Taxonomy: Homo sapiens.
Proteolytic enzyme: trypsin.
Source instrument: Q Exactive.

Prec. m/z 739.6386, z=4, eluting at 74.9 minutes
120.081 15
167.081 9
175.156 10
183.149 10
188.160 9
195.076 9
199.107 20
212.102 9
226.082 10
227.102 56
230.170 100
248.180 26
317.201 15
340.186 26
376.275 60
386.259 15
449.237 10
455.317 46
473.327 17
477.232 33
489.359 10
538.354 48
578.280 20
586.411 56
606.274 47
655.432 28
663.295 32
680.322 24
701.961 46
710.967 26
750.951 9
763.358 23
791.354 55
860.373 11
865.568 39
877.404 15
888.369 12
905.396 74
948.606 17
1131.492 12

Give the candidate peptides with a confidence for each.
[TMT6plex]-SC[Carbamidomethyl]EGQNPELLPK[TMT6plex]T[Phospho]PIS[Phospho]PLK[TMT6plex] (confidence 99%)

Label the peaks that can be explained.
intact tag 230.170, b6 905.396, y1 376.275, PE internal 227.102, y3 586.411, b5 791.354, b3 606.274, PK[TMT6plex] internal 455.317, y6-98 865.568, b2 477.232, b4 663.295, y4-98 655.432, PEL internal 340.186, a5 763.358, a3 578.280, PE-28 internal 199.107, a6 877.404, b1 317.201, b6-17 888.369, b8 1131.492, y2 489.359, a2 449.237, y9-98^2 750.951, NP internal 212.102

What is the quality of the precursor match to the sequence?
Theoretical m/z = 739.6372, thus error = +1.9 ppm.

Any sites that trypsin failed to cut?
1, located after K12.

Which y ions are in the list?
y1, y2 and y3.

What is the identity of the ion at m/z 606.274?
mz=606.274; ion=b3; description=the first 3 residues (SCE), charge 1+